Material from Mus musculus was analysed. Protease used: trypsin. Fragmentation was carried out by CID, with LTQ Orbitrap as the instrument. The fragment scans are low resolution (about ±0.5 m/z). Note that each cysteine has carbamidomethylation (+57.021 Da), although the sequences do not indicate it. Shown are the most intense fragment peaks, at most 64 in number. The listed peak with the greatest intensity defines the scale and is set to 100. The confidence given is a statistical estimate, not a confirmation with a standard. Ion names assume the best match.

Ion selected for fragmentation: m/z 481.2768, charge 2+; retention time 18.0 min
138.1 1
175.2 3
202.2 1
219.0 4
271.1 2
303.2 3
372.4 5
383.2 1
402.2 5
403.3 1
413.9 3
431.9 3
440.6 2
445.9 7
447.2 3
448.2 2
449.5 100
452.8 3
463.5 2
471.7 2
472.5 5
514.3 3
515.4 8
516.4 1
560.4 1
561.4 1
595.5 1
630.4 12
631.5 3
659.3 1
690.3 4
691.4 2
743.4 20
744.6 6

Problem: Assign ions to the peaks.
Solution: 175.2 y1 +R | 303.2 y2 +K | 402.2 y3 +V | 515.4 y4 +I | 630.4 y5 +D | 743.4 y6 +L | 372.4 y6++ | 445.9 y7++ +M(ox) | 219.0 b2 +AM(ox) | 447.2 b4 +LD | 659.3 b6 +IV | 403.3 y3 M+1 | 516.4 y4 M+1 | 631.5 y5 M+1 | 744.6 y6 M+1

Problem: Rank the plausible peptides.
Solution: AM(ox)LDIVKR
Confidence: 99%